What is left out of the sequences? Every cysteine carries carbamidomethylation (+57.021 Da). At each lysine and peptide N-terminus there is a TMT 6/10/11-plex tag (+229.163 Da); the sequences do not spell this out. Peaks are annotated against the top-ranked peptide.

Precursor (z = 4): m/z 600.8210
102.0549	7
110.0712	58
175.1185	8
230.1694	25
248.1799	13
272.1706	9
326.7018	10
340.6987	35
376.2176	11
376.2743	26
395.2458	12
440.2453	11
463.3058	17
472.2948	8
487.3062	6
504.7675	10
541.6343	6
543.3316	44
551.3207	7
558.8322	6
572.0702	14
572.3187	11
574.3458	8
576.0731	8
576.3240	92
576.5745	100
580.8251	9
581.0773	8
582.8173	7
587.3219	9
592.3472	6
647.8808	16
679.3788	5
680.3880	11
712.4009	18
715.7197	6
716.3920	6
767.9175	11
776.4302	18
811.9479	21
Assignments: 175.1185 is y1, 272.1706 is y2, 472.2948 is b2, 543.3316 is b3, 680.3880 is b4, 340.6987 is b4 2+, 376.2176 is b5 2+, 440.2453 is b6 2+, 504.7675 is b7 2+, 574.3458 is y8-H3PO4 2+, 647.8808 is y9-H3PO4 2+, 712.4009 is y10-H3PO4 2+, 776.4302 is y11-H3PO4 2+, 811.9479 is y12-H3PO4 2+, 576.3240 is parent-H3PO4 4+, 102.0549 is E immonium, 110.0712 is H immonium, 230.1694 is whole tag, 576.5745 is parent-H3PO4 4+ isotope
Putative peptide: ELAHAQEFAQKHS(+79.97)IPR
Estimated probability: 99%
Also possible: none in contention
Chemical formula: C98[13C]8H169N28[15N]2O31P
Monoisotopic mass: 2399.2517 Da
Matched intensity: 72%
Bond coverage: 8 of 15
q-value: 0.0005
Neutral mass: 2399.255 Da
Residues the ladder does not order: E1-L2, F8-I14

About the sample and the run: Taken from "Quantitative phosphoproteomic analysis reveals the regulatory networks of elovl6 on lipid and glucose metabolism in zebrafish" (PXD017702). Organism of origin: Danio rerio. Recorded for this sample: material: liver; extract: IMAC phosphopeptide enrichment; tmt mix: wild type and elovl6 knockout livers. Digested with trypsin. Instrument = Q Exactive Plus; fragmentation = HCD.